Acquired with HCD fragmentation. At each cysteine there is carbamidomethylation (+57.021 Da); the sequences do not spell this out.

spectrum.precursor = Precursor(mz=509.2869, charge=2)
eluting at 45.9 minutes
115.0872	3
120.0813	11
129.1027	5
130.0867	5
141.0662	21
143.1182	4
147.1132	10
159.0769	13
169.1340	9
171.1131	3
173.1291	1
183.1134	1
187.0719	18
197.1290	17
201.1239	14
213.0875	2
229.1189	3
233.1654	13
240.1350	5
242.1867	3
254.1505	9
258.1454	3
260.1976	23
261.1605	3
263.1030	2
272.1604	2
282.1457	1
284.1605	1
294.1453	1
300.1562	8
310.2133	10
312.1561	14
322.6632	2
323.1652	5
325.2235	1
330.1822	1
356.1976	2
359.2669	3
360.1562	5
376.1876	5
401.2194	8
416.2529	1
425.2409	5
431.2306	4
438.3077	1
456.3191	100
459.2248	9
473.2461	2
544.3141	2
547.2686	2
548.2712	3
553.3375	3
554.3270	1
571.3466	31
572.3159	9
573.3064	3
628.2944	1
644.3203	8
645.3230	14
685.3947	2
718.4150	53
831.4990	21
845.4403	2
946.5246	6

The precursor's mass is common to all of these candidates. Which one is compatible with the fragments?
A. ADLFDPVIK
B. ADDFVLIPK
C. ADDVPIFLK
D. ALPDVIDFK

The answer is ADLFDPVIK, option A. Looking at matched b and y ions, we get 11 for A, 5 for B, 6 for C and 2 for D.

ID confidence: confident
Peak labels: 120.08 immonium F, 129.10 y1-H2O, 130.09 y1-NH3, 147.11 y1, 159.08 a2, 169.13 int(PV-CO), 187.07 b2, 197.13 int(PV), 201.12 int(DL-CO), 213.09 int(DP), 229.12 int(DL), 233.17 int(LF-CO), 242.19 y2-H2O, 260.20 y2, 261.16 int(LF), 263.10 int(FD), 272.16 a3, 282.15 b3-H2O, 300.16 b3, 310.21 int(PVI), 312.16 int(DPV), 359.27 y3, 360.16 int(FDP), 376.19 int(DLF), 416.25 y7++, 425.24 int(DPVI), 438.31 y4-H2O, 456.32 y4, 459.22 int(FDPV), 553.34 y5-H2O, 571.35 y5, 718.42 y6, 831.50 y7, 946.52 y8